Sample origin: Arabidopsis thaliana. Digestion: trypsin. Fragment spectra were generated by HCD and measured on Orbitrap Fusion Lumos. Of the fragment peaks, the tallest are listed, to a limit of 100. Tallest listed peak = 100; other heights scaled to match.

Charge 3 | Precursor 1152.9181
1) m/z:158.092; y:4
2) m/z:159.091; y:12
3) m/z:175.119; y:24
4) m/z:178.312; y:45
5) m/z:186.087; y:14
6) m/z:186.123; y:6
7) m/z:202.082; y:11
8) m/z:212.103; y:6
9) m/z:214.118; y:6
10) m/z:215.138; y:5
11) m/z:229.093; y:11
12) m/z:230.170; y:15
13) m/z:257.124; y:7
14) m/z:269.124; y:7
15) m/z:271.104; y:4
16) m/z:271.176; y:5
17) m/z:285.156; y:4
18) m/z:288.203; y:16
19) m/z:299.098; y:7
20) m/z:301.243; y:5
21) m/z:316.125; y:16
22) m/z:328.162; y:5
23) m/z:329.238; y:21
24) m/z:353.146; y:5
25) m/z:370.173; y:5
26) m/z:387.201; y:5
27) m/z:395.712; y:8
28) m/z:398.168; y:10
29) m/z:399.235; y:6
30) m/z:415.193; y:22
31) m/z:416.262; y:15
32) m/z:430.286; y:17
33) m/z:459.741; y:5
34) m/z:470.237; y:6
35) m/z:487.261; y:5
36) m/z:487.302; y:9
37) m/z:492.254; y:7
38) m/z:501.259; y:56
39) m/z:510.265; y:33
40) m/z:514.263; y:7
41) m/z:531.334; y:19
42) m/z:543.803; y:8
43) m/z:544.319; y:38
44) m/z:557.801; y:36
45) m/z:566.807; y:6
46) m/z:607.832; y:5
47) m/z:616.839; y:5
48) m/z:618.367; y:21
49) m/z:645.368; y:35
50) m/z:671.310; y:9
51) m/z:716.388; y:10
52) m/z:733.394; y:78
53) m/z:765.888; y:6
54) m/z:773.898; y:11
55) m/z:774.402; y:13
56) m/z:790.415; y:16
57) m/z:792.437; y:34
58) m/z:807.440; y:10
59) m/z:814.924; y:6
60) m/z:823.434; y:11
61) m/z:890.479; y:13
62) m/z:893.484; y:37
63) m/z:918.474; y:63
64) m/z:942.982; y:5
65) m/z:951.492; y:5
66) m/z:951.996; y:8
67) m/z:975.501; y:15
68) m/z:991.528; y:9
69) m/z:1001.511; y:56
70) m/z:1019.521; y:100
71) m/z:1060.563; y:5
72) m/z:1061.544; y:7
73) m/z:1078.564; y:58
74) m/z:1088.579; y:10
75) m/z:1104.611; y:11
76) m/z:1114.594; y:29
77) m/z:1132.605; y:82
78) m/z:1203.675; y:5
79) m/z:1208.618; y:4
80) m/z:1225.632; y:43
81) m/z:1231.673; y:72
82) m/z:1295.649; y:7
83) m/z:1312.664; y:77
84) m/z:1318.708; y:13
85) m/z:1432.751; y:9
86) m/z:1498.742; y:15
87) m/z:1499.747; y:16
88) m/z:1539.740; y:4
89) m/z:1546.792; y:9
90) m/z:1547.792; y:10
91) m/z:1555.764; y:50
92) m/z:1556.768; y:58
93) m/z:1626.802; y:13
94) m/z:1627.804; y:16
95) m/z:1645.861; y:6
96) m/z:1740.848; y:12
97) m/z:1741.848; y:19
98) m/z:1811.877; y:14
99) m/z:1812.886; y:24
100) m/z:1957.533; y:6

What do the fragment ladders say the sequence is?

The precursor is at m/z 1152.9181, its charge is 3+, and its neutral mass is 3455.732 Da.

Take water plus a proton (19.018) as the start and read the y series from the C-terminus:
y1 175.119: +156.101 = R
y2 288.203: +113.084 = L/I
y3 416.262: +128.059 = Q
y4 487.302: +71.040 = A
y5 544.319: +57.017 = G
y6 645.368: +101.049 = T
y7 792.437: +147.069 = F
y8 893.484: +101.047 = T
y10 1078.564: +185.080 = tentatively A + N, or G + Q, order unknown
y11 1225.632: +147.068 = F
y12 1312.664: +87.032 = S
y13 1498.742: +186.078 = W
y14 1555.764: +57.022 = G
y15 1626.802: +71.038 = A
y16 1740.848: +114.046 = N
y17 1811.877: +71.029 = A
Spacing between the final y ion and MH+: 1644.86 = an open gap

Take a proton (1.007) as the start and read the b series from the N-terminus:
b1 329.238: +328.231 = V with the terminal +229.16
b2 430.286: +101.048 = T
b3 531.334: +101.048 = T
b4 618.367: +87.033 = S
b5 733.394: +115.027 = D
b6 790.415: +57.021 = G
b7 918.474: +128.059 = Q
b8 1019.521: +101.047 = T
b9 1132.605: +113.084 = L/I
b10 1231.673: +99.068 = V
b11 1318.708: +87.035 = S
b12 1432.751: +114.043 = N
b13 1546.792: +114.041 = N
b14 1645.861: +99.069 = V

That gives [TMT6plex]-VTTSDGQTLVSNNVANAGWSF[gap 185.080]TFTGAQLR; these steps do not settle the rest. L = Leu or Ile.

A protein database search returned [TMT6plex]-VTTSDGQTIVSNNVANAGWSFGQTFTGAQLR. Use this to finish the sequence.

GQ weighs 185.080, for the gap of 185.080.
Total: 3455.727 Da calculated, 3455.732 Da from the precursor.

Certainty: 99%
Fragment matches: y1-NH3 158.092, imm. W 159.091, y1 175.119, internal GQ 186.087, internal NV-CO 186.123, internal SN 202.082, internal NV 214.118, internal TI 215.138, internal NN 229.093, intact tag 230.170, internal ANA 257.124, y2-NH3 271.176, internal NVA 285.156, y2 288.203, a1 301.243, internal SNN 316.125, internal NNV 328.162, b1 329.238, y3-NH3 399.235, internal VSNN 415.193, y3 416.262, b2 430.286, y4 487.302, b3 531.334, y5 544.319, b4 618.367, y6 645.368, b5 733.394, b6 790.415, y7 792.437, a7 890.479, y8 893.484, b7 918.474, a8 991.528, b8-H2O 1001.511, b8 1019.521, y10-H2O 1060.563, y10-NH3 1061.544, y10 1078.564, a9 1104.611, b9-H2O 1114.594, b9 1132.605, a10 1203.675, y11 1225.632, b10 1231.673, y12-NH3 1295.649, y12 1312.664, b11 1318.708, b12 1432.751, y13 1498.742, y13 M+1 1499.747, b13 1546.792, b13 M+1 1547.792, y14 1555.764, y14 M+1 1556.768, y15 1626.802, y15 M+1 1627.804, b14 1645.861, y16 1740.848, y16 M+1 1741.848, y17 1811.877, y17 M+1 1812.886